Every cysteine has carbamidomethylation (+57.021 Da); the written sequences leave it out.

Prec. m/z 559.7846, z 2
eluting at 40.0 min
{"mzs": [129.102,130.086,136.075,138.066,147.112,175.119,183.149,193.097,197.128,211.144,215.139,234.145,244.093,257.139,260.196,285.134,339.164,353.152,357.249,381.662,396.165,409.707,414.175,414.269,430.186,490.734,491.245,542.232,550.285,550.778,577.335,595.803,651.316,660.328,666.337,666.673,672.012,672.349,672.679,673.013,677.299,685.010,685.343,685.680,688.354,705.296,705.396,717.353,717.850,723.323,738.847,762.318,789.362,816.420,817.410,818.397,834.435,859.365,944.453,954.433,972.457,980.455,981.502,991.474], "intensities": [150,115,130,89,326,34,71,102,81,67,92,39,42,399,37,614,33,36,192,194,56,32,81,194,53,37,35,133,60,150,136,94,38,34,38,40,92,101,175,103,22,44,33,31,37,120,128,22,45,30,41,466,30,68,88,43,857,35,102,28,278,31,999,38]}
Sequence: HFEQYGPLK (0.99)
Elemental formula: C53H75N13O14; Monoisotopic mass: 1117.5556 Da; Precursor mass error: -0.9 ppm; Matched intensity: 77%; Bonds covered: 8 of 8; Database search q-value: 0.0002; Taxon: Schizosaccharomyces pombe
Peak annotations: 147.112 [y1]; 260.196 [y2]; 357.249 [y3]; 414.269 [y4]; 577.335 [y5]; 705.396 [y6]; 834.435 [y7]; 981.502 [y8]; 285.134 [b2]; 414.175 [b3]; 542.232 [b4]; 705.296 [b5]; 353.152 [b5^2]; 762.318 [b6]; 381.662 [b6^2]; 859.365 [b7]; 430.186 [b7^2]; 972.457 [b8]; 129.102 [y1-H2O]; 130.086 [y1-NH3]; 816.420 [y7-H2O]; 817.410 [y7-NH3]; 396.165 [b3-H2O]; 257.139 [a2]; 677.299 [a5]; 944.453 [a8]; 550.778 [p-H2O^2]; 183.149 [int(PL-CO)]; 211.144 [int(PL)]; 136.075 [imm. Y]

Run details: Taxonomy: Schizosaccharomyces pombe. The sample: strain: h- cwf28-TAP::KanMX4; genotype: Cwf28 C-terminally TAP-tagged; material: tandem affinity purification eluate from cells; treatment: bait: Cwf28-TAP; medium: YE + 5S, 32 °C; extract: tandem affinity purification, tryptic digest. The enzyme used for digestion was trypsin. Instrument and fragmentation method: LTQ Orbitrap Elite, HCD.